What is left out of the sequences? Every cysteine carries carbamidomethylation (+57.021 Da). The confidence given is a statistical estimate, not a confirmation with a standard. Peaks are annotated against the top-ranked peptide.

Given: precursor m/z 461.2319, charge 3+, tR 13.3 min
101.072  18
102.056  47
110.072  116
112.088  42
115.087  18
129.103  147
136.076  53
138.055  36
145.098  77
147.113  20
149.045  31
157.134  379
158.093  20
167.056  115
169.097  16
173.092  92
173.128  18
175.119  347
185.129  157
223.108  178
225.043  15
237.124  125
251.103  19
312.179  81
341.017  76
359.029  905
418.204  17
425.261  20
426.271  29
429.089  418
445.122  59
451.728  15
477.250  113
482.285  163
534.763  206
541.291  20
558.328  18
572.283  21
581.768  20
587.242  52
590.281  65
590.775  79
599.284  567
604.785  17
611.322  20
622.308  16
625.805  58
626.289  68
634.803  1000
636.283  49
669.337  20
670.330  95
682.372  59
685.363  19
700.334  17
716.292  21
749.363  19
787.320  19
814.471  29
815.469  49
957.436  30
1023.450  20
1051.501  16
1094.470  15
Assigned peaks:
102.06	Imm-E
110.07	Imm-H
112.09	Imm-R-NH3
157.13	a2
158.09	y1-NH3
175.12	y1
185.13	b2
312.18	y2
425.26	y3
477.25	y8²⁺
482.29	y4
534.76	y9²⁺
590.28	y10-H2O²⁺
590.78	y10-NH3²⁺
599.28	y10²⁺
611.32	y5
625.81	y11-H2O²⁺
626.29	y11-NH3²⁺
634.80	y11²⁺
700.33	b6
957.44	b9
1051.50	y9-NH3
Top hit: LAEDRDAEGLHR
Match confidence: confident
Lower-ranked matches: none close
Modifications: none
Formula: C56H92N20O21
Precursor error: -0.5 ppm
Bonds covered: 10 of 11
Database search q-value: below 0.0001
Protein: Phosphonate metabolism protein (Pden_4775, A1BBE2)
Position in protein: 67-78
Measured neutral mass: 1380.674 Da

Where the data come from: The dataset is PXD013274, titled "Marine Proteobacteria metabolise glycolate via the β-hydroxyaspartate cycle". organism=Paracoccus denitrificans PD1222. Recorded for this sample: strain: PD1222; material: cells; time: mid-exponential phase; extract: SDS lysate, tryptic peptides (SP3). Enzymatic digestion was performed using trypsin. Tandem mass spectra were obtained on Q Exactive.